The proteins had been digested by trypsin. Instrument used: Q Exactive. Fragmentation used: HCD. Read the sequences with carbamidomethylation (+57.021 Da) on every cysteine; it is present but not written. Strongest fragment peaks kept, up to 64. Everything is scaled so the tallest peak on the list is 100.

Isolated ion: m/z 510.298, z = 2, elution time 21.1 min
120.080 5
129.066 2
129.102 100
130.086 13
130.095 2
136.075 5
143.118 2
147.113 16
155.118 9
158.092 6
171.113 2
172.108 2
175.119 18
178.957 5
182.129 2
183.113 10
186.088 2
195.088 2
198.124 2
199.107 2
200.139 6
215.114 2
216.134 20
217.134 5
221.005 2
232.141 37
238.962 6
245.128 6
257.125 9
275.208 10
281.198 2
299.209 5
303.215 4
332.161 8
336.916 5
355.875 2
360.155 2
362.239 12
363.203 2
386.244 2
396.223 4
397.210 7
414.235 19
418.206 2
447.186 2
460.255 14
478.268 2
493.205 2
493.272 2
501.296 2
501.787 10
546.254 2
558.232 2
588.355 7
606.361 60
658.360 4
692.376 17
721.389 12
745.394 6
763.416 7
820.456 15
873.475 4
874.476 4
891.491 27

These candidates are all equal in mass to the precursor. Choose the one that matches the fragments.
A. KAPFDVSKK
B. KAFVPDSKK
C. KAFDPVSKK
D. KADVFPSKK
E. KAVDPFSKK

E, that is, KAVDPFSKK.

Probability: 99%
What each peak is: 120.080 = Imm-F, 129.102 = y1-H2O, 130.086 = y1-NH3, 143.118 = AV-CO internal, 147.113 = y1, 171.113 = AV internal, 182.129 = b2-H2O, 183.113 = b2-NH3, 198.124 = SK-H2O internal, 199.107 = b4-NH3²⁺, 200.139 = b2, 216.134 = SK internal, 217.134 = PF-CO internal, 245.128 = PF internal, 275.208 = y2, 281.198 = b3-H2O, 299.209 = b3, 332.161 = PFS internal, 360.155 = DPF internal, 362.239 = y3, 363.203 = FSK internal, 396.223 = b4-H2O, 397.210 = b4-NH3, 414.235 = b4, 447.186 = DPFS internal, 460.255 = PFSK internal, 493.272 = b5-H2O, 501.296 = precursor-H2O²⁺, 501.787 = precursor-NH3²⁺, 588.355 = y5-H2O, 606.361 = y5, 658.360 = b6, 721.389 = y6, 745.394 = b7, 820.456 = y7, 873.475 = b8, 874.476 = y8-NH3, 891.491 = y8